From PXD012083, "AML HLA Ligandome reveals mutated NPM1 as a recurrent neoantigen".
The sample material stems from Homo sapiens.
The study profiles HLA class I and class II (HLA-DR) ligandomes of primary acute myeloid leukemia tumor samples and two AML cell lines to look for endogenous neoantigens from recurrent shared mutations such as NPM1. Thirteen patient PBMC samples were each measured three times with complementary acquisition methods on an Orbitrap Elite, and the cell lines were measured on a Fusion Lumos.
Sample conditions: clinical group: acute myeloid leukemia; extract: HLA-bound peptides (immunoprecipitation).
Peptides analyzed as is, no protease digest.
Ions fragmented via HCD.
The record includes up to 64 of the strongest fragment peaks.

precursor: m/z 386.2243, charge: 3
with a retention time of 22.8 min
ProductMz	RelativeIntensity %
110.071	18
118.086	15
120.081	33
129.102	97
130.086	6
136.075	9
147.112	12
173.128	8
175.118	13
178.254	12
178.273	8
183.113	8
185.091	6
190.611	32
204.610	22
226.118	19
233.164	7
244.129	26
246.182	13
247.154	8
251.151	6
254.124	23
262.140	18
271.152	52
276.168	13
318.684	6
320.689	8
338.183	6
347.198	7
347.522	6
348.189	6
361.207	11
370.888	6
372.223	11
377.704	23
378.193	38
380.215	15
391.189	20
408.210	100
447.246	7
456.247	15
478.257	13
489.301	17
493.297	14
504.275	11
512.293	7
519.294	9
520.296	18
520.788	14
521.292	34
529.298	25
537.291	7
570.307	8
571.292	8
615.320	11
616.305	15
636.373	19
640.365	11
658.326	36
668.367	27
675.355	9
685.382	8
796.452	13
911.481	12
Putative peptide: NRHLFKDKV 0.99
PTMs: none | Formula: C52H85N17O13 | Backbone bonds with an ion: 7 of 8 | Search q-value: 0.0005 | Organism: Homo sapiens | Observed mass: 1155.651 Da
Peak labels:
408.210 → b3+
271.152 → b2+
521.292 → b4+
120.081 → imm F
668.367 → b5+
244.129 → int(KD)
254.124 → b2-NH3+
204.610 → b3++
391.189 → b3-NH3+
636.373 → y5+
110.071 → imm H
520.296 → b8++
489.301 → y4+
456.247 → b7++
380.215 → precursor-H2O+++
118.086 → y1+
493.297 → a4+
276.168 → int(FK)
246.182 → y2+
796.452 → b6+
911.481 → b7+
640.365 → a5+
361.207 → y3+
504.275 → b4-NH3+
372.223 → int(KDK)
519.294 → int(FKDK)
447.246 → b7-H2O++
318.684 → y5++
251.151 → int(HL)